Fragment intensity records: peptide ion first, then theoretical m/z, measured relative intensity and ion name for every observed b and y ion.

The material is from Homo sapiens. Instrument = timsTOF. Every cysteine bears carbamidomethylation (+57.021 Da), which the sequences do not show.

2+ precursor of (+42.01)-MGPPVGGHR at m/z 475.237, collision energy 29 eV
328.133	49	b3
426.221	50	y4
524.254	11	b5
525.289	80	y5
622.342	100	y6
719.395	40	y7
776.416	5	y8

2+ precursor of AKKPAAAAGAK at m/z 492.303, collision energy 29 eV
328.234	14	b3
417.246	27	y5
488.283	13	y6
559.320	3	y7
567.361	21	b6
656.373	100	y8
709.436	19	b8
766.457	10	b9
784.468	38	y9
837.494	17	b10

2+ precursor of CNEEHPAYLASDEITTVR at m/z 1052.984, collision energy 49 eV
404.123	10	b3
476.283	62	y4
533.166	76	b4
670.225	90	b5
718.409	80	y6
767.278	100	b6
833.436	26	y7
838.315	60	b7
991.505	90	y9
1001.378	73	b8
1104.589	64	y10
1435.743	53	y13

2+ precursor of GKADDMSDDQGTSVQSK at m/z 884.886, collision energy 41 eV
362.203	59	y3
461.272	68	y4
487.215	53	b5
548.304	95	y5
618.255	25	b6
649.352	59	y6
705.287	100	b7
706.373	30	y7
820.314	26	b8
834.432	53	y8
935.341	57	b9
949.458	39	y9
1151.517	25	y11
1282.558	69	y12
1308.501	37	b13
1407.569	30	b14

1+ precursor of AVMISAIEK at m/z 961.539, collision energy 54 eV
302.153	46	b3
389.239	64	y3
415.237	61	b4
460.277	42	y4
502.269	69	b5
547.309	54	y5
573.307	100	b6
660.393	16	y6
686.391	43	b7
791.433	29	y7
815.433	50	b8
890.502	56	y8

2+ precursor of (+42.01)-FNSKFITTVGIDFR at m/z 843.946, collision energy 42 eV
437.214	99	y3
550.298	94	y4
607.320	99	y5
807.436	30	y7
908.484	100	y8
1137.594	45	b10
1250.678	68	b11

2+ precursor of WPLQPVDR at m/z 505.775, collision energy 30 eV
389.214	23	y3
486.267	100	y4
525.282	55	b4
614.326	82	y5
727.410	49	y6
824.462	56	y7
836.430	13	b7

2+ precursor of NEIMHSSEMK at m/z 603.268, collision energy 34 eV
244.093	64	b2
278.153	51	y2
357.177	100	b3
407.196	39	y3
488.217	17	b4
494.228	56	y4
581.260	58	y5
625.276	11	b5
718.319	68	y6
849.359	60	y7
928.383	26	b8
962.443	27	y8
1059.423	31	b9

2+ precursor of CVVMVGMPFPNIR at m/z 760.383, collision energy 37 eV
359.175	58	b3
490.215	67	b4
646.367	58	y5
743.420	51	y6
931.482	100	y8
1030.550	42	y9
1161.591	38	y10
1260.659	53	y11

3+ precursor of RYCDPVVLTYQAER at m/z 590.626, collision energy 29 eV
346.645	100	b5++
375.199	22	y3
445.713	26	b7++
503.257	21	y4
595.229	7	b4
666.321	20	y5
692.282	15	b5
767.368	16	y6
791.350	22	b6
880.452	39	y7
890.419	31	b7
979.521	3	y8
1003.503	4	b8

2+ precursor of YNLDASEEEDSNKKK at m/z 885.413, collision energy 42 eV
391.198	69	b3
403.303	70	y3
506.225	74	b4
577.262	41	b5
604.378	59	y5
793.336	84	b7
1106.532	24	y9
1193.564	31	y10
1264.602	100	y11
1379.629	47	y12